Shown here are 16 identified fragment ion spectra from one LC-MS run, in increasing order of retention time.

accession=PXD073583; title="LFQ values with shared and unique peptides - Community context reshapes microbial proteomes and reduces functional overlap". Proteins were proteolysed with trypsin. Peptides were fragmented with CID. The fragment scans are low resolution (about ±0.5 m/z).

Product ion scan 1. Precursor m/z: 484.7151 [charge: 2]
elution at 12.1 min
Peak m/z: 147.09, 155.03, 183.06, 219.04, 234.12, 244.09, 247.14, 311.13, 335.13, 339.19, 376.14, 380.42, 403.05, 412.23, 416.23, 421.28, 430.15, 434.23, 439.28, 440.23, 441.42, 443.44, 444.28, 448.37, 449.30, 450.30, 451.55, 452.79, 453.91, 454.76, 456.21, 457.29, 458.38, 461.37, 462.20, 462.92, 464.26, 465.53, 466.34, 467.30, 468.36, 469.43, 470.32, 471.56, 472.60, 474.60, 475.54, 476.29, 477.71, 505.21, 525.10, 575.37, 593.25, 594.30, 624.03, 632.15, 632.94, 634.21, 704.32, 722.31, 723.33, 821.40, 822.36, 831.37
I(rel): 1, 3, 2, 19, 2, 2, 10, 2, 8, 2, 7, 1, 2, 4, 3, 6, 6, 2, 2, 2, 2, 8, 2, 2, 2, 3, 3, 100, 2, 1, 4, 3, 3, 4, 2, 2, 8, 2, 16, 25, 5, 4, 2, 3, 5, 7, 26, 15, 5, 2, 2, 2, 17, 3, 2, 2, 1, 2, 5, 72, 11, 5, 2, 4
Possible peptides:
1. M(+15.99)VEEETSK	0.99
Matched peaks:
147.09  y1
219.04  a2
234.12  y2
247.14  b2
335.13  y3
376.14  b3
464.26  y4
475.54  prec-18^2
505.21  b4
593.25  y5
594.30  y5 iso1
634.21  b5
704.32  y6-18
722.31  y6
723.33  y6 iso1
821.40  y7

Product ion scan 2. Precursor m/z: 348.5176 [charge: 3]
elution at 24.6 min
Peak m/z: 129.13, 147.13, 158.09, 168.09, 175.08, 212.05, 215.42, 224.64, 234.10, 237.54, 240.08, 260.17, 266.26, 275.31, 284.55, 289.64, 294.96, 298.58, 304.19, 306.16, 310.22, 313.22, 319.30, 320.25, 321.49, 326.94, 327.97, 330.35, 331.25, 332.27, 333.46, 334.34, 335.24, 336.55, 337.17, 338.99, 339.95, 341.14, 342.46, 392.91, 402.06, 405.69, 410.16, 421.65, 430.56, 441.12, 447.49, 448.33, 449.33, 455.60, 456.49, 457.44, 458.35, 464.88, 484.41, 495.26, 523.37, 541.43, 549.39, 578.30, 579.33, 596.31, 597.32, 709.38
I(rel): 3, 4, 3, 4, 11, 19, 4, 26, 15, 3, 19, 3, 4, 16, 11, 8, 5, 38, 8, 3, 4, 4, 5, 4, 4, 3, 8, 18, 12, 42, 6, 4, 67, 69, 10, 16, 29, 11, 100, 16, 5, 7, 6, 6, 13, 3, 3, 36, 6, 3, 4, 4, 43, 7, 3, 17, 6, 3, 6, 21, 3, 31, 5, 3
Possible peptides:
1. DHELTITSK	0.99
Matched peaks:
129.13  y1-18
147.13  y1
224.64  y4^2
234.10  y2
275.31  y5^2
298.58  b5^2
335.24  y3
342.46  prec-18^3
405.69  b7^2
448.33  y4
464.88  y8^2
495.26  b4
549.39  y5
578.30  b5-18
579.33  b5-18 iso1
596.31  b5
597.32  b5 iso1
709.38  b6

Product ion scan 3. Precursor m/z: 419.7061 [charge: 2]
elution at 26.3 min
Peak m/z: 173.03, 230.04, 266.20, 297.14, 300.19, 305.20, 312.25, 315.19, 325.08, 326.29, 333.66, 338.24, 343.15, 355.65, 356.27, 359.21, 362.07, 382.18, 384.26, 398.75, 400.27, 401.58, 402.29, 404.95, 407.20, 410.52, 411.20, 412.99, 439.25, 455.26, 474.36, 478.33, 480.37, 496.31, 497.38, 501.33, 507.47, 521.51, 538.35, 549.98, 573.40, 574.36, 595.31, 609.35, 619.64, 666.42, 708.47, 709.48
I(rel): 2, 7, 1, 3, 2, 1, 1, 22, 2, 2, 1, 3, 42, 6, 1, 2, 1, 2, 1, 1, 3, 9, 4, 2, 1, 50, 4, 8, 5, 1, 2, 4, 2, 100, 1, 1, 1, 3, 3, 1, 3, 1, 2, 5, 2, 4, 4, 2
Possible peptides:
1. DGGIGTYR	0.99
Matched peaks:
230.04  b3
315.19  a4
338.24  y2
343.15  b4
400.27  b5
410.52  prec-18^2
439.25  y3
478.33  y4-18
496.31  y4
497.38  y4 iso1
609.35  y5
666.42  y6

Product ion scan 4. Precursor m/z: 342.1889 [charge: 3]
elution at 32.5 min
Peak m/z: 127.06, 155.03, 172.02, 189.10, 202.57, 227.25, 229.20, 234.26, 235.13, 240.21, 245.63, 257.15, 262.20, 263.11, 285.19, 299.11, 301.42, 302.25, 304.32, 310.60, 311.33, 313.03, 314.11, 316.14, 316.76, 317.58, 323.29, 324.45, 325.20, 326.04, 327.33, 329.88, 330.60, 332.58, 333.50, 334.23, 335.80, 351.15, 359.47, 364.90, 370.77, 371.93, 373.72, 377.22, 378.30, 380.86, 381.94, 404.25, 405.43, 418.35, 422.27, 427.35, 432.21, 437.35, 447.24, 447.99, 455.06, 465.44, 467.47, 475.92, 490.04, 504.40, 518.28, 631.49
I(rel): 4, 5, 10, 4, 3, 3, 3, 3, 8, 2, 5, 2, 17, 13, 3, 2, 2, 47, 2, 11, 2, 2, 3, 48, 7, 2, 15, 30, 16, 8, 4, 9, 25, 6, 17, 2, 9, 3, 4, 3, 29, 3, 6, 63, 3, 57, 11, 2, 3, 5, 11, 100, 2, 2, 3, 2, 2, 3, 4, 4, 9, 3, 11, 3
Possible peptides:
1. GNIHILDSR	0.99
Matched peaks:
155.03  b2-17
172.02  b2
245.63  y4^2
257.15  a3
262.20  y2
285.19  b3
302.25  y5^2
323.29  y8^3
324.45  b6^2
370.77  y6^2
377.22  y3
378.30  y3 iso1
422.27  b4
427.35  y7^2
518.28  b5-17

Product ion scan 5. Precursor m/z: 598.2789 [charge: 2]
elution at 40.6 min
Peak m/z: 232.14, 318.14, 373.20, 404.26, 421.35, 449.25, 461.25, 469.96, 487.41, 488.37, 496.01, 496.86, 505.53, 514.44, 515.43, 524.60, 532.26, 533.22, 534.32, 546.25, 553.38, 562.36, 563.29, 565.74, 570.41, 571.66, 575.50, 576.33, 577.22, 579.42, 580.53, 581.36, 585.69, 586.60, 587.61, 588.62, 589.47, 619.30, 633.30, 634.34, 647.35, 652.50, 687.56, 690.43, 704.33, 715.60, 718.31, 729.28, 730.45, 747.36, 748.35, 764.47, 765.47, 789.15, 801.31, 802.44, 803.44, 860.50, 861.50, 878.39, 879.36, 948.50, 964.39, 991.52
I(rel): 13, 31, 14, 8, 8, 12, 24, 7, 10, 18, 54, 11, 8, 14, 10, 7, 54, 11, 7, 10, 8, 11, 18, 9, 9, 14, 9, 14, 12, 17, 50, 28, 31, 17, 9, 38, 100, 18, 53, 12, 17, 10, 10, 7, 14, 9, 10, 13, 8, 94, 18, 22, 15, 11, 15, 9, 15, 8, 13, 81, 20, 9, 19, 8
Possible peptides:
1. FGIMNTANDGR	0.99
Matched peaks:
232.14  y2
318.14  b3
449.25  b4
461.25  y4
524.60  y10^2
532.26  y5
533.22  y5 iso1
546.25  b5-17
563.29  b5
589.47  prec-18^2
633.30  y6
634.34  y6 iso1
718.31  b7-17
747.36  y7
748.35  y7 iso1
860.50  y8-18
878.39  y8
879.36  y8 iso1
964.39  b9
991.52  y9

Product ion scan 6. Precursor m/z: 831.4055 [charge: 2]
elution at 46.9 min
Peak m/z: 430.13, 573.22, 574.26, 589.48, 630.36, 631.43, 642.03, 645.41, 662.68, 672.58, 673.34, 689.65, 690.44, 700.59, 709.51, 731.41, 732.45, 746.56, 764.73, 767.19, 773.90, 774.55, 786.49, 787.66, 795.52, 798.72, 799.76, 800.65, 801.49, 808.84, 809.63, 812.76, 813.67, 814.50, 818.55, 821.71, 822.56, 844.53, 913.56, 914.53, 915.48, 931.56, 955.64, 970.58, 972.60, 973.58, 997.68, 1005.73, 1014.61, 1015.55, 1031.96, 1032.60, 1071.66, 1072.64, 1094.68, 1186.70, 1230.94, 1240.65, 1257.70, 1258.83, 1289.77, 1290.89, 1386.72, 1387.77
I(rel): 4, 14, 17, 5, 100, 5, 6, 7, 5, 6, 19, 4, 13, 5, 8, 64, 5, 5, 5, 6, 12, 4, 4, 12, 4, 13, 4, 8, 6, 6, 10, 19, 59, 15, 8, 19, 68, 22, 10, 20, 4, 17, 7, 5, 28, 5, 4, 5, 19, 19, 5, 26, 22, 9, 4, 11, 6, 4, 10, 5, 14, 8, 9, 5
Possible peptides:
1. QFEADVQLTPEEQK	0.99
Matched peaks:
573.22  b5-18
574.26  b5-17
630.36  y5
631.43  y5 iso1
673.34  b6-17
690.44  b6
731.41  y6
732.45  y6 iso1
818.55  b7
822.56  prec-18^2
844.53  y7
913.56  b8-18
914.53  b8-17
915.48  b8-17 iso1
931.56  b8
955.64  y8-17
972.60  y8
973.58  y8 iso1
1014.61  b9-18
1032.60  b9
1071.66  y9
1072.64  y9 iso1
1186.70  y10
1257.70  y11
1386.72  y12
1387.77  b12

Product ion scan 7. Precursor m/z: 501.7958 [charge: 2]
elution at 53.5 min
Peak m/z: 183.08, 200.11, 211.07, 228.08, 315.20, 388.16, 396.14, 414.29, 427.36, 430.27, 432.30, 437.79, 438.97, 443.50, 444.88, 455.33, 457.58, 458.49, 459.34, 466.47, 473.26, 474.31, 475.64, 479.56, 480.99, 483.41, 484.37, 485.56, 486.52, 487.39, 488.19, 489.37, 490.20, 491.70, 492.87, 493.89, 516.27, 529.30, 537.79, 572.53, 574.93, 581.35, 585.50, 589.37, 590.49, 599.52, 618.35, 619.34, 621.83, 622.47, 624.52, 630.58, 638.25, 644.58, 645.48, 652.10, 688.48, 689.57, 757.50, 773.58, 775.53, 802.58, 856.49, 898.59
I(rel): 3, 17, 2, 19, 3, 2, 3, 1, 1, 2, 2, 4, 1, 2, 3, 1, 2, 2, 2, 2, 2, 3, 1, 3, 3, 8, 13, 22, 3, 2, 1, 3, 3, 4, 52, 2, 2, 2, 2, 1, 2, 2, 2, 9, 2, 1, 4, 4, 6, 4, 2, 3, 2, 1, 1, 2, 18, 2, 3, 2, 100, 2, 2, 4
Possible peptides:
1. NLSVDTLLK	0.99
Matched peaks:
200.11  a2
228.08  b2
315.20  b3
444.88  y8^2
474.31  y4
492.87  prec-18^2
589.37  y5
590.49  y5 iso1
688.48  y6
689.57  y6 iso1
757.50  y7-18
775.53  y7

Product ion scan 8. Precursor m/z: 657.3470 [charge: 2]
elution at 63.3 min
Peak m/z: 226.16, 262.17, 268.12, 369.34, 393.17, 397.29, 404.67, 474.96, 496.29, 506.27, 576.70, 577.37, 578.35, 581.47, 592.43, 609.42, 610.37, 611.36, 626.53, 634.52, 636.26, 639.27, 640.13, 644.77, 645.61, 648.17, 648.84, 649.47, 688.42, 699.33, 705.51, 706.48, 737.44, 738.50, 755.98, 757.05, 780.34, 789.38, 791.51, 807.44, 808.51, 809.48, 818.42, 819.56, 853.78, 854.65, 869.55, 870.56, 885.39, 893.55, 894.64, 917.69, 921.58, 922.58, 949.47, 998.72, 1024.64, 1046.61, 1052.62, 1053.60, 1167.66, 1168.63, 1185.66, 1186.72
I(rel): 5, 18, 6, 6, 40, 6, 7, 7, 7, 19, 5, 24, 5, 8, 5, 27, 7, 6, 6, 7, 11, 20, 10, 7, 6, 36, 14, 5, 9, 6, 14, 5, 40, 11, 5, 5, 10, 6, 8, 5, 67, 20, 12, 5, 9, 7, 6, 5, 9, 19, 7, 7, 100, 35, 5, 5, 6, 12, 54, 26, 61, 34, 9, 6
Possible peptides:
1. (-17.03)-QREVIQAIMDK	0.99
Matched peaks:
262.17  y2
268.12  b2
393.17  y3
397.29  b3
496.29  b4
506.27  y4
577.37  y5
578.35  y5 iso1
581.47  a5
592.43  b5-17
609.42  b5
610.37  b5 iso1
648.17  prec-18^2
688.42  y6-17
705.51  y6
706.48  y6 iso1
737.44  b6
738.50  b6 iso1
791.51  b7-17
808.51  b7
809.48  b7 iso1
818.42  y7
819.56  y7 iso1
893.55  a8
917.69  y8
921.58  b8
922.58  b8 iso1
1024.64  a9
1046.61  y9
1052.62  b9
1053.60  b9 iso1
1167.66  b10
1168.63  b10 iso1
1185.66  y10-17
1186.72  y10-17 iso1

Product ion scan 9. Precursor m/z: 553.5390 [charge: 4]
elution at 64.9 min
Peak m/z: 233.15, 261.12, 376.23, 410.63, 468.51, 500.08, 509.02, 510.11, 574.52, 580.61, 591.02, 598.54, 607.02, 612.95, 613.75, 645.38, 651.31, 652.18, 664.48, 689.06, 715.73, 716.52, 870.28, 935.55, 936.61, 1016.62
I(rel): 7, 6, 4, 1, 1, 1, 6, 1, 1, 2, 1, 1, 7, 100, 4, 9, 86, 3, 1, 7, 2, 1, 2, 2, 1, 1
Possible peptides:
1. FLDPPLHEFVPTEDADIKK	0.90
Matched peaks:
233.15  a2
261.12  b2
376.23  b3
509.02  y9^2
612.95  y16^3
645.38  y17-18^3 or y17-17^3
651.31  y17^3
1016.62  y9

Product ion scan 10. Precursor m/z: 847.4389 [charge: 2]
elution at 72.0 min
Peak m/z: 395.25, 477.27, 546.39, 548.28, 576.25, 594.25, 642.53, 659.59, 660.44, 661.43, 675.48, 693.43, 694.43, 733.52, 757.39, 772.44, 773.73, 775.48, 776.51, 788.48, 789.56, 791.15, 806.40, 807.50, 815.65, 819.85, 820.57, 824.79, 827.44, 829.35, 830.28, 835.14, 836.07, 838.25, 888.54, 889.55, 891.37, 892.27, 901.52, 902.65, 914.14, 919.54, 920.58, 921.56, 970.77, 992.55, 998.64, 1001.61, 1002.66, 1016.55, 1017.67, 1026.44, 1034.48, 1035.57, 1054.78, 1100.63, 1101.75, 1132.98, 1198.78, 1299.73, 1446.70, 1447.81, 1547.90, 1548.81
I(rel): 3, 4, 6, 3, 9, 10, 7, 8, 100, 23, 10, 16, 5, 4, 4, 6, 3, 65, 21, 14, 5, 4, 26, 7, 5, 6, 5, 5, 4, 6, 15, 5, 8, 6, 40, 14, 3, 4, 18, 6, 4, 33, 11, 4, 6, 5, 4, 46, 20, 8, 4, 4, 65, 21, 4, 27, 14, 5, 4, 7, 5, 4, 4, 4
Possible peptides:
1. ESYDVVILDPPAFTK	0.99
Matched peaks:
395.25  y3
477.27  b4-18
546.39  y5-17
576.25  b5-18
594.25  b5
660.44  y6
661.43  y6 iso1
675.48  b6-18
693.43  b6
694.43  b6 iso1
757.39  y7-18
775.48  y7
776.51  y7 iso1
788.48  b7-18
789.56  b7-18 iso1
806.40  b7
807.50  b7 iso1
888.54  y8
889.55  y8 iso1
901.52  b8-18
902.65  b8-18 iso1
919.54  b8
920.58  b8 iso1
1001.61  y9
1002.66  y9 iso1
1016.55  b9-18
1017.67  b9-18 iso1
1034.48  b9
1035.57  b9 iso1
1100.63  y10
1101.75  y10 iso1
1299.73  b12
1446.70  b13
1447.81  b13 iso1

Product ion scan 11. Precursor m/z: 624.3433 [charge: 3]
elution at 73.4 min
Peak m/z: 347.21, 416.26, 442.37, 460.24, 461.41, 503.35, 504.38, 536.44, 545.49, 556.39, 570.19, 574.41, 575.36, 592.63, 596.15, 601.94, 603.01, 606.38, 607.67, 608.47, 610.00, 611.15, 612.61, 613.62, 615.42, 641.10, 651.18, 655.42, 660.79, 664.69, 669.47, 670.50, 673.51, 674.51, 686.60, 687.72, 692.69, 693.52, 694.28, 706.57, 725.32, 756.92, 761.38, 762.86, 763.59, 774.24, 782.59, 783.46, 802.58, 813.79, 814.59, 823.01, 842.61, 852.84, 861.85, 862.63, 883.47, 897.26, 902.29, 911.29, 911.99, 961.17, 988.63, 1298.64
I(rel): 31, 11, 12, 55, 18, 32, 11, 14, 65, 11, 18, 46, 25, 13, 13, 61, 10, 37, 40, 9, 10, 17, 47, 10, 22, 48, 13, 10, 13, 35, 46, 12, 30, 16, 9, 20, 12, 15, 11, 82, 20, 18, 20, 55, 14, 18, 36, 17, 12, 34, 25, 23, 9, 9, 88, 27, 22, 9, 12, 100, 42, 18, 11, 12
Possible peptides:
1. LIDEVVITGEDNILTAR	0.99
Matched peaks:
347.21  y3
442.37  b8^2 or y4-18
460.24  y4
461.41  y4 iso1
545.49  y10^2
556.39  y5-17
570.19  b5
601.94  y11^2
641.10  b12-18^2
669.47  b6
670.50  b6 iso1
706.57  b13^2
762.86  b14^2
782.59  b7
783.46  b7 iso1
802.58  y7
813.79  b15^2
823.01  y15^2
883.47  b8
988.63  y9
1298.64  b12

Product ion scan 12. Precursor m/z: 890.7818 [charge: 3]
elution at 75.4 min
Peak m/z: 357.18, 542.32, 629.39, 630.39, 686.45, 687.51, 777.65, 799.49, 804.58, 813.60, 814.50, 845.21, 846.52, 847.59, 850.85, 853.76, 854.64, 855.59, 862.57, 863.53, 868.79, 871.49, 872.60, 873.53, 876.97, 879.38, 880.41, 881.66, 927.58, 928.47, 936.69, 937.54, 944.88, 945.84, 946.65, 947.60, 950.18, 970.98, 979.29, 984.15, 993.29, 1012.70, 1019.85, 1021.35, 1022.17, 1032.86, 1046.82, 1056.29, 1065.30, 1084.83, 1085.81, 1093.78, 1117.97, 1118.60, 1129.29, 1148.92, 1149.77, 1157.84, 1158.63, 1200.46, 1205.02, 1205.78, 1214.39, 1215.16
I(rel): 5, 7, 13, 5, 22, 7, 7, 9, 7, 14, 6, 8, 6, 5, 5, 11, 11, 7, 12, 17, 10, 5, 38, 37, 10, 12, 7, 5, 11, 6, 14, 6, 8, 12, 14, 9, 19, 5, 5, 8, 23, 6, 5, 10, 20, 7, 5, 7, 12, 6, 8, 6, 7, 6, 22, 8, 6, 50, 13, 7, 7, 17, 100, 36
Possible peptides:
1. SVTIDSLM(+15.99)KDEGFDAVFIGSGAGLPK	0.90
Matched peaks:
357.18  y3
542.32  y6
629.39  y7
630.39  y7 iso1
686.45  y8
687.51  y8 iso1
799.49  y9
813.60  b15^2
863.53  b8
927.58  b17-18^2
936.69  b17^2
946.65  y10
947.60  y10 iso1
984.15  b18-18^2
993.29  b18^2
1065.30  b20^2
1093.78  b21^2
1129.29  b22^2
1157.84  b23^2
1214.39  b24^2

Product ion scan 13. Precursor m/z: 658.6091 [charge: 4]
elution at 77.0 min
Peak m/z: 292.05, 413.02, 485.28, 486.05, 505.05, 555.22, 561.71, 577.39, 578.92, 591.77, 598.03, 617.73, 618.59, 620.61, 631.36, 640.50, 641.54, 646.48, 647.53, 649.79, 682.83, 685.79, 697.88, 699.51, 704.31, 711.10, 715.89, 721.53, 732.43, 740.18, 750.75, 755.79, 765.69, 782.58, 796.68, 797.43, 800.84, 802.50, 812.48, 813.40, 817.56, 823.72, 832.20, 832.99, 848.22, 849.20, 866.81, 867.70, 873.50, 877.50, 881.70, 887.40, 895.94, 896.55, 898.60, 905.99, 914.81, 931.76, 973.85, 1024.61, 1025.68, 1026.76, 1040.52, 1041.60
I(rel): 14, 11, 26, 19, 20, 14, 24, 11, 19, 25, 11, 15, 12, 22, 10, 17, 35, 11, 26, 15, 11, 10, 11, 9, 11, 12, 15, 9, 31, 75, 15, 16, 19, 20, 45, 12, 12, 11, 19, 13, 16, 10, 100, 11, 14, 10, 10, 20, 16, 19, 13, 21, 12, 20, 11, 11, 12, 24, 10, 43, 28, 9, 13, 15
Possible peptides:
1. LGLSVADQNAAIDELIALHNAAGNLK	0.90
Matched peaks:
485.28  y5-17 or b10^2
699.51  b14^2
740.18  y14^2
796.68  y15^2
812.48  b16^2
832.20  y16^2
848.22  b17^2
867.70  y17^2
898.60  b9
1040.52  b11

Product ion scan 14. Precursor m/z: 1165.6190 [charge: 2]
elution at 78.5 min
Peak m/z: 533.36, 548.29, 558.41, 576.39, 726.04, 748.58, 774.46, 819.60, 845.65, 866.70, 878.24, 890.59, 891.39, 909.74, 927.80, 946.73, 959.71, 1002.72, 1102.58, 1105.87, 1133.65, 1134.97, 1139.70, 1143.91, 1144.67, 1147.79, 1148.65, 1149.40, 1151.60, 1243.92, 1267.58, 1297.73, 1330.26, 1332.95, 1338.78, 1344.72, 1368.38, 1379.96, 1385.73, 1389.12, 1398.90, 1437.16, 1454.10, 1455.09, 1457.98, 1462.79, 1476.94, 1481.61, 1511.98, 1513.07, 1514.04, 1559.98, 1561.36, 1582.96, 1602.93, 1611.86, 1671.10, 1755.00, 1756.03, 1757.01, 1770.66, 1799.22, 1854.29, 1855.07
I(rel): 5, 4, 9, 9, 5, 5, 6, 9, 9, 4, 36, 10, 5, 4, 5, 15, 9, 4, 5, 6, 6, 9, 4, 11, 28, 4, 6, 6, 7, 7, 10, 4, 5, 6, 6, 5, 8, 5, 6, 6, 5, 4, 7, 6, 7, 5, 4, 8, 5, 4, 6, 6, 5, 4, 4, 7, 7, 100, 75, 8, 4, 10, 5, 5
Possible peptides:
1. LYSLVPGFSVYTIAAATSDLGGK	0.90
Matched peaks:
558.41  b5-18 or y6-18
576.39  y6 or b5
748.58  y8
819.60  y9
878.24  y18^2
890.59  y10
946.73  b9-18
1267.58  y13
1511.98  b14
1513.07  b14 iso1
1755.00  y18
1756.03  y18 iso1

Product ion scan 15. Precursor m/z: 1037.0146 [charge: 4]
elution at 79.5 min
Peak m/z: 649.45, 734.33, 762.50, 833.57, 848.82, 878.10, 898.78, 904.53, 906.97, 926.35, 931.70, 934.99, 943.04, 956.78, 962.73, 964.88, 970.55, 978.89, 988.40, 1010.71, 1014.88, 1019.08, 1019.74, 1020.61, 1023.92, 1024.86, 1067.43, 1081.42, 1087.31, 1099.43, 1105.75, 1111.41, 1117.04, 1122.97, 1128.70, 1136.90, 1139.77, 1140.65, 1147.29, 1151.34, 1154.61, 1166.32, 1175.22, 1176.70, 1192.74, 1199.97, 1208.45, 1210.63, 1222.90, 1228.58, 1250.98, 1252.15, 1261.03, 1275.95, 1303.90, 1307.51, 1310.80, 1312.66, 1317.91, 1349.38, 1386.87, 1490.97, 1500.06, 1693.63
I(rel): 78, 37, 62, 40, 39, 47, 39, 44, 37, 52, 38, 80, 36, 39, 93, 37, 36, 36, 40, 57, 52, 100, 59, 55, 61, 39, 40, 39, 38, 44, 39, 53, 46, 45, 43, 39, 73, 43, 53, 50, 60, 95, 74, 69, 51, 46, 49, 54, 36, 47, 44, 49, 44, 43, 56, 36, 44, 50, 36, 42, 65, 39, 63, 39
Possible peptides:
1. NKPLGDDVDLSQIAQTTAGFTGADLENLLNEAAINAAMDK	0.90
Matched peaks:
649.45  y6
762.50  y7
833.57  y8
904.53  y9
1087.31  b21^2
1111.41  y21^2
1139.77  y22^2
1151.34  b23^2
1154.61  b11
1175.22  y23^2
1386.87  b27^2
1500.06  b29^2

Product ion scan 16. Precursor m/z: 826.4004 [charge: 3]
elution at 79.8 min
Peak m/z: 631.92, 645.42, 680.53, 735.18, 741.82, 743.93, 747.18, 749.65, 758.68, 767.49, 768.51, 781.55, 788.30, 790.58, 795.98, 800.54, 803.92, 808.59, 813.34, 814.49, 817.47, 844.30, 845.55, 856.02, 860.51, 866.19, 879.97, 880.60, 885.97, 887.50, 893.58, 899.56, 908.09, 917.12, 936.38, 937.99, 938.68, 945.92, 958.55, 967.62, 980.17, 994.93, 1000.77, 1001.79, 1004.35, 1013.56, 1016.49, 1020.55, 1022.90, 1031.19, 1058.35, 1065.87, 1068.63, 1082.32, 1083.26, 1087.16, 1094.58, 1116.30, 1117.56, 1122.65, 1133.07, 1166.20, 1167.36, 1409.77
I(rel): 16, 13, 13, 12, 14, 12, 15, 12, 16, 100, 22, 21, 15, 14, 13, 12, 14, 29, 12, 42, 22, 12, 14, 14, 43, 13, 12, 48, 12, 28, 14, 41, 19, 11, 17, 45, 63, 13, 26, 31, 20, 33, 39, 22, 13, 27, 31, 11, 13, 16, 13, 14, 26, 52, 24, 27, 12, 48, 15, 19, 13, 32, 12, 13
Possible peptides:
1. LDTDSLIEETYETSISDIFASK	0.90
Matched peaks:
645.42  b6
680.53  y6
767.49  y7
768.51  y7 iso1
790.58  b14-18^2
795.98  y14^2
856.02  b15^2
860.51  y15^2
880.60  y8
887.50  b8
899.56  b16^2
917.12  y16^2
967.62  y9
1013.56  b18^2
1016.49  b9
1068.63  y10
1087.16  b19^2
1117.56  b10
1122.65  b20^2
1166.20  b21^2
1409.77  b12